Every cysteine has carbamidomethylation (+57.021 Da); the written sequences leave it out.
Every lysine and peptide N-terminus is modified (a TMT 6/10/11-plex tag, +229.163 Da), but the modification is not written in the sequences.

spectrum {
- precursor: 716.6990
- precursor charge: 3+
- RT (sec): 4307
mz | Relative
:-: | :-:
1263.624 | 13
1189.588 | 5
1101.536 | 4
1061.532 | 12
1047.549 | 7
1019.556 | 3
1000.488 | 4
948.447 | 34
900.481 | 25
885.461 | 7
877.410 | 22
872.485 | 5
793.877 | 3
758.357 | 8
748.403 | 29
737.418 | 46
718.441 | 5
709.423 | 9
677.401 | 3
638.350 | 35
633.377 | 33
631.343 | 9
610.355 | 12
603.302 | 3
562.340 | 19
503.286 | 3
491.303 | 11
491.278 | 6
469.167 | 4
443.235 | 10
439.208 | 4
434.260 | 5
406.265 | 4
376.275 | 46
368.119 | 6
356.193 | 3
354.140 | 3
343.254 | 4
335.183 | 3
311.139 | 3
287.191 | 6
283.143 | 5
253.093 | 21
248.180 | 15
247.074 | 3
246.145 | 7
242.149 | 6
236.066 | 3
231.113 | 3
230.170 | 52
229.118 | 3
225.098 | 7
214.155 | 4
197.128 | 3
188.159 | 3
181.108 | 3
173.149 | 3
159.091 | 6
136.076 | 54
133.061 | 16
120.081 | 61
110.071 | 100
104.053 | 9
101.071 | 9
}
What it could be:
1) GFGFVYFTDHDAADK, 99%
Molecular formula: C95[13C]8H144N20[15N]2O28 | Precursor mass error: +1.0 ppm | Bond coverage: 14 of 14 | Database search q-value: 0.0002 | Source protein: Heterogeneous nuclear ribonucleoprotein A0b (LOC100695023, A0A669CDA0) | Position in protein: 139-153 | Protein's organism: Oreochromis niloticus | Neutral mass: 2147.075 Da | Residues the ladder does not order: none
Peak labels: 110.071 (imm(H)); 120.081 (imm(F)); 136.076 (imm(Y)); 225.098 (internal-DH-CO); 230.170 (tag ion); 253.093 (internal-DH); 283.143 (internal-YF-CO); 287.191 (b1); 311.139 (internal-YF); 354.140 (internal-TDH); 368.119 (internal-DHD); 376.275 (y1); 406.265 (a2); 434.260 (b2); 443.235 (y6++); 469.167 (internal-TDHD); 491.278 (b3); 491.303 (y2); 562.340 (y3); 610.355 (a4); 633.377 (y4); 638.350 (b4); 709.423 (a5); 737.418 (b5); 748.403 (y5); 758.357 (b11++); 793.877 (b12++); 872.485 (a6); 885.461 (y6); 900.481 (b6); 1000.488 (y7); 1019.556 (a7); 1047.549 (b7); 1101.536 (y8); 1263.624 (b9)

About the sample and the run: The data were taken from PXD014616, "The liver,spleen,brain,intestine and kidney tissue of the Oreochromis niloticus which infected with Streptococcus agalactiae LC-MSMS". Species of origin: Oreochromis niloticus niloticus. Recorded for this sample: fraction: 10. Proteolysis: trypsin. Note that the data were acquired on Q Exactive with HCD fragmentation.